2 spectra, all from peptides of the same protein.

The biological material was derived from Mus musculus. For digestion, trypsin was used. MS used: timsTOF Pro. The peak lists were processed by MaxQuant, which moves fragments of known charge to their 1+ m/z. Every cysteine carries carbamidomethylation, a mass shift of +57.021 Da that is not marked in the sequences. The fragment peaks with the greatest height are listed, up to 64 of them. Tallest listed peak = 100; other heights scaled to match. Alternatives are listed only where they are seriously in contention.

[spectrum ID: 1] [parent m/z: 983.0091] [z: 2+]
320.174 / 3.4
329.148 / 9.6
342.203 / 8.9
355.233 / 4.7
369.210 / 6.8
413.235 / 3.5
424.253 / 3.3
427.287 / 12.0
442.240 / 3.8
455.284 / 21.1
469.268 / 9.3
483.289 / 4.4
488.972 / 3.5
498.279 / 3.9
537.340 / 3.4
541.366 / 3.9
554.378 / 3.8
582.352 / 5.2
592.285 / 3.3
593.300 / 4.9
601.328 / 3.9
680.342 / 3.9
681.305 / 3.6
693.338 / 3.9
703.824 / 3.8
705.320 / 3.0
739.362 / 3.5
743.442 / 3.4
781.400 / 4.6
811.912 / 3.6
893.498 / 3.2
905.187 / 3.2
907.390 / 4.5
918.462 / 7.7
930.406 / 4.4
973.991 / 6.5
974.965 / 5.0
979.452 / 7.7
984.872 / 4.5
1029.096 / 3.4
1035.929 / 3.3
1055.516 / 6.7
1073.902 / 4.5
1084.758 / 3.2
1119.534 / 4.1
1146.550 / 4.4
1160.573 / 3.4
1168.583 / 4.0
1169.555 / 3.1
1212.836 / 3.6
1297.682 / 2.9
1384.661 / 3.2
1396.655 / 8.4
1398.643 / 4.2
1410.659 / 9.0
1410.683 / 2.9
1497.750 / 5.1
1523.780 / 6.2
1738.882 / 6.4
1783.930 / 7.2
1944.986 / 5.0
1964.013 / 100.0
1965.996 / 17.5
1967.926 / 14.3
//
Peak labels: 329.148: y2 +FY, 442.240: y3 +L, 781.400: y6 +PEI, 918.462: y7 +H, 1119.534: y9 +SN, 469.268: b5, 582.352: b6 +L, 1410.683: b13, 1523.780: b14 +I, 1783.930: b16 +LF, 973.991: parent-H2O^2
Ranked matches:
  VQIGALTYSNHPEILFY | 0.99

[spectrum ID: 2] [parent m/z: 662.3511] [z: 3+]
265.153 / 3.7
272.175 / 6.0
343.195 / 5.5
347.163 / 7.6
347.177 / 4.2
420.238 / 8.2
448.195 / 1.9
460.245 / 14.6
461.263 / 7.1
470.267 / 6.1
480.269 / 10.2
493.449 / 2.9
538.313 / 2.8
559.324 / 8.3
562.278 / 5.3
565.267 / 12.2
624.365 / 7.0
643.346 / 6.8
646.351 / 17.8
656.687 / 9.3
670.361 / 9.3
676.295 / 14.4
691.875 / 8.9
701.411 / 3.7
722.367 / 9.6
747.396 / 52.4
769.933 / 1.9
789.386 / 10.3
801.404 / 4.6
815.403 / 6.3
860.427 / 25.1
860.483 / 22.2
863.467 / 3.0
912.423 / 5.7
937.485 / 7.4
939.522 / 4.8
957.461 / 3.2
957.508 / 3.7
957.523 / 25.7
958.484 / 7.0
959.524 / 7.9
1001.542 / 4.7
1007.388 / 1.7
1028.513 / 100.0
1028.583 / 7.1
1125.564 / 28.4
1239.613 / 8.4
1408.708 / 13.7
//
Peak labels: 347.163: y3 +GDR, 460.245: y4 +L, 559.324: y5 +V, 646.351: y6 +S, 747.396: y7 +T, 860.483: y8 +L, 957.523: y9 +P, 1028.583: y10 +A, 789.386: b6, 860.427: b7 +A, 1028.513: b9 +PA, 1125.564: b10 +P, 670.361: b12^2 +LT, 939.522: y9-H2O, 470.267: y9-H2O^2, 1408.708: b13-H2O, 656.687: parent-NH3^3, 448.195: internal YFH
Ranked matches:
  LDYFHIAPAPLTSVLGDR | 0.99

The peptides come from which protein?
Collagen alpha-5(VI) chain (Col6a5, A6H584).